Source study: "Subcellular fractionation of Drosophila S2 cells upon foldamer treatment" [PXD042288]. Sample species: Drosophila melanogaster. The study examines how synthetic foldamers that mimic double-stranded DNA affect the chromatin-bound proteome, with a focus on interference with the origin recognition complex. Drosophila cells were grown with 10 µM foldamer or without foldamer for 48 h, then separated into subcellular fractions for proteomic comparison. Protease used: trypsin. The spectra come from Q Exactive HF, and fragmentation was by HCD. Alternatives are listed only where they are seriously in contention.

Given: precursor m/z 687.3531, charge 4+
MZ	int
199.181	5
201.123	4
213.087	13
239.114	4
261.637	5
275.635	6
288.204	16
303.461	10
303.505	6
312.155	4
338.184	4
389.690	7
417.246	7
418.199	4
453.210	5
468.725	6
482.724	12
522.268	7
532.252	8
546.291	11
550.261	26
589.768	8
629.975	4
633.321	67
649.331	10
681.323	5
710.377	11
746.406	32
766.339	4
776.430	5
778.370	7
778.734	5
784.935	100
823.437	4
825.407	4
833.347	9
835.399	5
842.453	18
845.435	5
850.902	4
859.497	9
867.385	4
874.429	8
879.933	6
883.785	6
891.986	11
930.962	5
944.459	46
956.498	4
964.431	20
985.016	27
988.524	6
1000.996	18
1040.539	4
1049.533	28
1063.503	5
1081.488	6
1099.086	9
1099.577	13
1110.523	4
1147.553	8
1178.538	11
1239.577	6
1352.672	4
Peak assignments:
mz,ion
201.123,internal-VT
213.087,b2
239.114,internal-TH
275.635,b5(2+)
288.204,y2
312.155,b3
338.184,internal-VTH
389.690,b7(2+)
417.246,y3
418.199,b8(2+)
453.210,internal-DVTH
482.724,b9(2+)
522.268,a5
532.252,b10(2+)
546.291,y4
550.261,b5
589.768,b11(2+)
629.975,b17(3+)
633.321,y5
649.331,b6
746.406,y6
776.430,y13-NH3(2+)
778.370,b7
778.734,y20(3+)
784.935,y13(2+)
835.399,b8
842.453,y14(2+)
845.435,y22(3+)
859.497,y7
879.933,b16(2+)
883.785,y23(3+)
891.986,y15(2+)
944.459,b17(2+)
956.498,y16(2+)
964.431,b9
985.016,y17(2+)
988.524,y8
1000.996,b18(2+)
1040.539,y18-H2O(2+)
1049.533,y18(2+)
1063.503,b10
1099.086,y19(2+)
1178.538,b11
Possible identities:
1. PDVTHVEGEVDPVRDLEIISEELR (high)
PTMs: none | Chemical formula: C118H192N32O43 | Mass error: +0.4 ppm | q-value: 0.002 | Precursor neutral mass: 2745.383 Da | Termini: one end was not made by the enzyme | Stretches of unproven order: P12-L16, L23-R24